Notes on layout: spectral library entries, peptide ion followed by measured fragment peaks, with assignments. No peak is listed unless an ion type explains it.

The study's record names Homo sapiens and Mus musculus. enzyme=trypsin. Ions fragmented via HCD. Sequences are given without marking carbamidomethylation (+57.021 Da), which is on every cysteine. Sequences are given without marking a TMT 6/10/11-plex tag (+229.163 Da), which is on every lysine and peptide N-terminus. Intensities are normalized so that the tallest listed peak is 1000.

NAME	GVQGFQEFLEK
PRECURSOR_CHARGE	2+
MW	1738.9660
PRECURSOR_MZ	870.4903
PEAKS
* pico 120.080 intens. 48 [immonium F]
* pico 230.169 intens. 1000 [tag ion]
* pico 287.191 intens. 191 [b1]
* pico 358.264 intens. 210 [a2]
* pico 376.275 intens. 396 [y1]
* pico 386.259 intens. 217 [b2]
* pico 486.320 intens. 40 [a3]
* pico 505.317 intens. 181 [y2]
* pico 514.317 intens. 211 [b3]
* pico 571.337 intens. 137 [b4]
* pico 618.398 intens. 146 [y3]
* pico 690.410 intens. 104 [a5]
* pico 718.404 intens. 132 [b5]
* pico 765.467 intens. 166 [y4]
* pico 818.470 intens. 68 [a6]
* pico 846.463 intens. 138 [b6]
* pico 861.478 intens. 67 [parent-H2O(2+)]
* pico 861.974 intens. 112 [parent-NH3(2+)]
* pico 894.510 intens. 104 [y5]
* pico 947.507 intens. 59 [a7]
* pico 975.504 intens. 230 [b7]
* pico 1005.545 intens. 48 [y6-NH3]
* pico 1022.566 intens. 76 [y6]
* pico 1122.576 intens. 171 [b8]
* pico 1169.633 intens. 51 [y7]
* pico 1226.653 intens. 130 [y8]
* pico 1235.653 intens. 73 [b9]
* pico 1336.710 intens. 50 [y9-H2O]
* pico 1354.719 intens. 60 [y9]
* pico 1364.689 intens. 92 [b10]
Match confidence: 0.99

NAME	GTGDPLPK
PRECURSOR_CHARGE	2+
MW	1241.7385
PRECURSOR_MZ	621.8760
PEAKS
* pico 211.143 intens. 16 [internal PL]
* pico 230.170 intens. 620 [tag ion]
* pico 259.198 intens. 18 [a1]
* pico 287.192 intens. 72 [b1]
* pico 360.245 intens. 28 [a2]
* pico 376.276 intens. 109 [y1]
* pico 388.240 intens. 43 [b2]
* pico 445.261 intens. 38 [b3]
* pico 473.330 intens. 903 [y2]
* pico 542.278 intens. 20 [b4-H2O]
* pico 560.290 intens. 1000 [b4]
* pico 586.414 intens. 62 [y3]
* pico 612.872 intens. 53 [parent-H2O(2+)]
* pico 613.363 intens. 36 [parent-NH3(2+)]
* pico 657.343 intens. 118 [b5]
* pico 683.469 intens. 463 [y4]
* pico 742.433 intens. 100 [a6]
* pico 770.429 intens. 173 [b6]
Match confidence: 0.99

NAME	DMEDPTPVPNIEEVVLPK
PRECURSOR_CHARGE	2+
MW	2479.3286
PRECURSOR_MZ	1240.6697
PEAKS
* pico 169.133 intens. 21 [internal PV-CO]
* pico 197.128 intens. 24 [internal PV]
* pico 212.102 intens. 170 [internal PN]
* pico 230.170 intens. 338 [tag ion]
* pico 325.187 intens. 130 [internal PNI]
* pico 345.196 intens. 187 [b1]
* pico 376.275 intens. 221 [y1]
* pico 408.223 intens. 24 [internal PVPN]
* pico 448.241 intens. 42 [a2]
* pico 454.228 intens. 137 [internal PNIE]
* pico 473.327 intens. 981 [y2]
* pico 476.237 intens. 95 [b2]
* pico 577.284 intens. 66 [a3]
* pico 583.271 intens. 195 [internal PNIEE]
* pico 586.411 intens. 209 [y3]
* pico 605.280 intens. 166 [b3]
* pico 682.340 intens. 134 [internal PNIEEV]
* pico 685.482 intens. 103 [y4]
* pico 720.305 intens. 1000 [b4]
* pico 784.545 intens. 39 [y5]
* pico 890.407 intens. 52 [a6]
* pico 900.400 intens. 53 [b6-H2O]
* pico 913.591 intens. 30 [y6]
* pico 918.404 intens. 203 [b6]
* pico 997.454 intens. 21 [b7-H2O]
* pico 1015.468 intens. 27 [b7]
* pico 1086.528 intens. 120 [a8]
* pico 1114.523 intens. 372 [b8]
* pico 1325.625 intens. 26 [b10]
* pico 1366.814 intens. 51 [y10]
* pico 1367.812 intens. 62 [y10 isotope]
Match confidence: 0.99

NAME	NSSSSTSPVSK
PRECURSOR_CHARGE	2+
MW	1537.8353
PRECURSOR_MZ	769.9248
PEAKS
* pico 230.170 intens. 1000 [tag ion]
* pico 344.212 intens. 235 [b1]
* pico 376.275 intens. 314 [y1]
* pico 403.247 intens. 79 [a2]
* pico 431.245 intens. 173 [b2]
* pico 445.298 intens. 43 [y2-H2O]
* pico 463.308 intens. 410 [y2]
* pico 490.278 intens. 56 [a3]
* pico 518.278 intens. 133 [b3]
* pico 659.430 intens. 451 [y4]
* pico 674.337 intens. 56 [b5-H2O]
* pico 692.344 intens. 186 [b5]
* pico 746.461 intens. 140 [y5]
* pico 760.922 intens. 130 [parent-H2O(2+)]
* pico 761.410 intens. 163 [parent-NH3(2+)]
* pico 765.399 intens. 73 [a6]
* pico 793.393 intens. 193 [b6]
* pico 862.413 intens. 114 [b7-H2O]
* pico 880.422 intens. 287 [b7]
* pico 934.542 intens. 91 [y7]
* pico 1021.572 intens. 61 [y8]
* pico 1076.536 intens. 144 [b9]
* pico 1108.609 intens. 66 [y9]
Match confidence: 0.99

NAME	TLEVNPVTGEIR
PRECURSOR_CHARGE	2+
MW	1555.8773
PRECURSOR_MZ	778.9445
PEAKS
* pico 175.119 intens. 259 [y1]
* pico 230.170 intens. 1000 [tag ion]
* pico 271.176 intens. 87 [y2-NH3]
* pico 288.202 intens. 391 [y2]
* pico 303.223 intens. 99 [a1]
* pico 331.218 intens. 285 [b1]
* pico 444.300 intens. 106 [b2]
* pico 545.348 intens. 93 [a3]
* pico 573.344 intens. 480 [b3]
* pico 672.416 intens. 225 [b4]
* pico 770.438 intens. 135 [parent-NH3(2+)]
* pico 771.438 intens. 190 [y7]
* pico 786.457 intens. 536 [b5]
* pico 885.477 intens. 134 [y8]
* pico 982.568 intens. 92 [b7]
* pico 984.549 intens. 182 [y9]
* pico 1113.584 intens. 170 [y10]
* pico 1226.673 intens. 114 [y11]
* pico 1269.687 intens. 91 [b10]
Match confidence: 0.99

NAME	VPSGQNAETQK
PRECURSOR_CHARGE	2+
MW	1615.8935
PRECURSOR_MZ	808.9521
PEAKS
* pico 185.092 intens. 15 [internal PS]
* pico 186.087 intens. 14 [internal GQ]
* pico 230.169 intens. 1000 [tag ion]
* pico 242.113 intens. 13 [internal PSG]
* pico 301.243 intens. 415 [a1]
* pico 329.238 intens. 327 [b1]
* pico 370.172 intens. 41 [internal PSGQ]
* pico 376.275 intens. 132 [y1]
* pico 484.217 intens. 18 [internal PSGQN]
* pico 487.307 intens. 15 [y2-NH3]
* pico 504.334 intens. 86 [y2]
* pico 513.320 intens. 19 [b3]
* pico 555.250 intens. 22 [internal PSGQNA]
* pico 570.347 intens. 13 [b4]
* pico 605.381 intens. 121 [y3]
* pico 644.835 intens. 16 [y10(2+)]
* pico 698.402 intens. 19 [b5]
* pico 716.408 intens. 21 [y4-H2O]
* pico 734.424 intens. 60 [y4]
* pico 799.956 intens. 12 [parent-H2O(2+)]
* pico 800.448 intens. 14 [parent-NH3(2+)]
* pico 805.458 intens. 54 [y5]
* pico 812.449 intens. 27 [b6]
* pico 902.468 intens. 10 [y6-NH3]
* pico 919.502 intens. 47 [y6]
* pico 1012.524 intens. 29 [b8]
* pico 1104.578 intens. 40 [y8]
* pico 1113.565 intens. 17 [b9]
* pico 1191.611 intens. 35 [y9]
* pico 1241.628 intens. 15 [b10]
* pico 1270.643 intens. 16 [y10-H2O]
* pico 1271.643 intens. 40 [y10-NH3]
* pico 1288.664 intens. 212 [y10]
Match confidence: 0.99